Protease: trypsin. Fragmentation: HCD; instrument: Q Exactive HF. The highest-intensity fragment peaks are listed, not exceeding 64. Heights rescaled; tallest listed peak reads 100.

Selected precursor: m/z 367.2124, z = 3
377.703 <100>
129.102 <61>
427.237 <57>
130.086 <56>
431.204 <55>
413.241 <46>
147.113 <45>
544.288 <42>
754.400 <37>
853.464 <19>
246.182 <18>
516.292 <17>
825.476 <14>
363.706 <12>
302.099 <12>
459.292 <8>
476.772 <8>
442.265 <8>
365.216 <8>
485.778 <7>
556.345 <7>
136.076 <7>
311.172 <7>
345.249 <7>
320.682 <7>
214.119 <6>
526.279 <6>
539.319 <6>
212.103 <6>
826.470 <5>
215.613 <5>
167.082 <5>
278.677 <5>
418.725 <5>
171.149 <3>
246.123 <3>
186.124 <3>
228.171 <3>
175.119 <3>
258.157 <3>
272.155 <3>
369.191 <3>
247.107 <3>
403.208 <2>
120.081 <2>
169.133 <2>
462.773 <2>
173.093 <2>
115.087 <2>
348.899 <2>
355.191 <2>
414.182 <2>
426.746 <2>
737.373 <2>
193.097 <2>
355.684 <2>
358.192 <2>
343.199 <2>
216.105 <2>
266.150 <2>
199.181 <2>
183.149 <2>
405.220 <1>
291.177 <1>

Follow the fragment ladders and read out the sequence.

The neutral mass of the precursor (m/z 367.2124, 3+) is 1098.615 Da.

Here is the y series, read from the C-terminus and starting from water plus a proton (19.018):
y1 147.113: +128.095 = K
y2 246.182: +99.069 = V
y3 345.249: +99.067 = V
y4 459.292: +114.043 = N
y5 556.345: +97.053 = P
Beyond the last y ion, up to the whole peptide (MH+): 543.28 = a gap that this step does not resolve

b series read N-terminus first; origin at a proton (1.007):
b(n) 431.204: +430.197 = a gap that this step does not resolve
b(n) 544.288: +113.084 = L/I

These steps get as far as <gap 430.197>LPNVVK, leaving the gaps open. Leu and Ile weigh the same, so both are written L.

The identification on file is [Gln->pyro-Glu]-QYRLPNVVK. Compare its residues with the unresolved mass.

430.197: [Gln->pyro-Glu]-QYR, 430.196 by calculation
Total: 1098.619 Da calculated, 1098.615 Da from the precursor.

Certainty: 0.99
Matched peaks:
129.102,y1-H2O
130.086,y1-NH3
431.204,b3
147.113,y1
544.288,b4
246.182,y2
516.292,a4
459.292,y4
442.265,y4-NH3
556.345,y5
136.076,Imm-Y
311.172,internal PNV
345.249,y3
526.279,b4-H2O
539.319,y5-NH3
278.677,y5^2
418.725,b7-H2O^2
228.171,y2-H2O
369.191,b6-H2O^2
247.107,a2
403.208,a3
414.182,b3-NH3
737.373,b6-H2O
216.105,b3^2